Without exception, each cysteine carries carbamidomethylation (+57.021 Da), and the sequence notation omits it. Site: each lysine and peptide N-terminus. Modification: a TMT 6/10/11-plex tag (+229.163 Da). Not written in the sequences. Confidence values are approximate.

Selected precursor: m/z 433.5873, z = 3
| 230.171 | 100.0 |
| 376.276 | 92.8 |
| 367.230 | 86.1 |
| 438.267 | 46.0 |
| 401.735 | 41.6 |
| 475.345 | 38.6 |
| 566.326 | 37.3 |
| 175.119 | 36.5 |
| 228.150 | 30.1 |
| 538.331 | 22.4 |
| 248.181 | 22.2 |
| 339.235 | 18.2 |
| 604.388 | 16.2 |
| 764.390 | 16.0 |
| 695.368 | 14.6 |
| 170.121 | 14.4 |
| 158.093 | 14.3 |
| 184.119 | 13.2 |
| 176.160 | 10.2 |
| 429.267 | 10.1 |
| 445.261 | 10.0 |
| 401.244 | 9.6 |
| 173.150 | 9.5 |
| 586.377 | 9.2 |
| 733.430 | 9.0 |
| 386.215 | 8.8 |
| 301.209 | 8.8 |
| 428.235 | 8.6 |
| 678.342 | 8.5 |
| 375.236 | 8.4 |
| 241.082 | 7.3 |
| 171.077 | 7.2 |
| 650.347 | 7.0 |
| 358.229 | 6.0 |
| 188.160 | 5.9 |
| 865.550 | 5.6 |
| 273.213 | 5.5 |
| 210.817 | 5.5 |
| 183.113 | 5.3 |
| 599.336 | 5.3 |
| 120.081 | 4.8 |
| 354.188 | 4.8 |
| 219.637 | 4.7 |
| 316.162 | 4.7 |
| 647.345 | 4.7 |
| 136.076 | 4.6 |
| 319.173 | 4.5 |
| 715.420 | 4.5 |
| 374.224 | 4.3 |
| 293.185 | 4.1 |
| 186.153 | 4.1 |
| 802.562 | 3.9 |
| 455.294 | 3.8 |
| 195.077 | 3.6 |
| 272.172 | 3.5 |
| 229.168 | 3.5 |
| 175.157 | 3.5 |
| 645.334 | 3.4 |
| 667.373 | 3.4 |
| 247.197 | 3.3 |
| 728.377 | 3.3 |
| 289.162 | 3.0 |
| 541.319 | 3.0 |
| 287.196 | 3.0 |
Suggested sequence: HAQEEVK (confidence 0.99)
Mods: only the fixed ones | Formula: C51[13C]8H97N13[15N]2O17 | Monoisotopic mass: 1297.7396 Da | Explained intensity: 57% | Cleavages seen: 6 of 6 | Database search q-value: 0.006 | Order not shown by the fragments: none
Fragment ions: 184.119 (b1²⁺), 219.637 (b2²⁺), 230.171 (cleaved tag), 339.235 (a1), 367.230 (b1), 376.276 (y1), 438.267 (b2), 475.345 (y2), 538.331 (a3), 566.326 (b3), 586.377 (y3-H2O), 604.388 (y3), 667.373 (a4), 678.342 (b4-NH3), 695.368 (b4), 715.420 (y4-H2O), 733.430 (y4)

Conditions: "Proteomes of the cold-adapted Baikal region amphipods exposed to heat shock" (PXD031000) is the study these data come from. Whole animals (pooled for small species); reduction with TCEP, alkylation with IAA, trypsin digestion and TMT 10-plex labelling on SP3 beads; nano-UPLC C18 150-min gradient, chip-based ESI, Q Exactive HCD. Recorded for this sample: organism: Eulimnogammarus verrucosus; material: whole body; mixed conditions: heat shock (24.6 °C, 24 h), control 6 °C before and after exposition, pooled reference. The digestion used trypsin. Mass spectrometer: Q Exactive. Note that fragments of known charge are reported as if singly charged.